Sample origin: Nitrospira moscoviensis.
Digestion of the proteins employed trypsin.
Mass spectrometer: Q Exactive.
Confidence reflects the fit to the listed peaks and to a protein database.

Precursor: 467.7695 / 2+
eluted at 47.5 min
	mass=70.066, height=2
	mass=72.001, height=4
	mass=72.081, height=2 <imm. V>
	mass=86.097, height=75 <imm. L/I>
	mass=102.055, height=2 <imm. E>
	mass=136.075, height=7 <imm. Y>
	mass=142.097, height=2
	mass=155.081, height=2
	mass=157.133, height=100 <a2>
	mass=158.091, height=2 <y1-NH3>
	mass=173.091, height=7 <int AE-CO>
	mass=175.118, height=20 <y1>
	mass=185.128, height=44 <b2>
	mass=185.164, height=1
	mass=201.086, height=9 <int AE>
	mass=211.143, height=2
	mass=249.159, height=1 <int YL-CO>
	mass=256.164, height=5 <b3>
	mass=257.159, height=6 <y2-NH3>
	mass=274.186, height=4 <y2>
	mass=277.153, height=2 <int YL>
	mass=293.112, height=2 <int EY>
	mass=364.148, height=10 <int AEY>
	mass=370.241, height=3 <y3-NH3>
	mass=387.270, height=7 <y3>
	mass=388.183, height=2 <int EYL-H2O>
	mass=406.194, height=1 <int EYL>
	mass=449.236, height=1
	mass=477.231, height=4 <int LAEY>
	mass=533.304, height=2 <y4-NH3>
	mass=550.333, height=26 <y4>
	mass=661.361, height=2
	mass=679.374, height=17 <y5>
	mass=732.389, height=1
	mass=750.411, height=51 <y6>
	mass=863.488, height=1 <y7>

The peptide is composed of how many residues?
Number of residues: 8.

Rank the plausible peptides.
ALAEYLVR (very strong)

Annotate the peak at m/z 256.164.
m/z 256.164 = b3; the first 3 residues (ALA), charge 1+.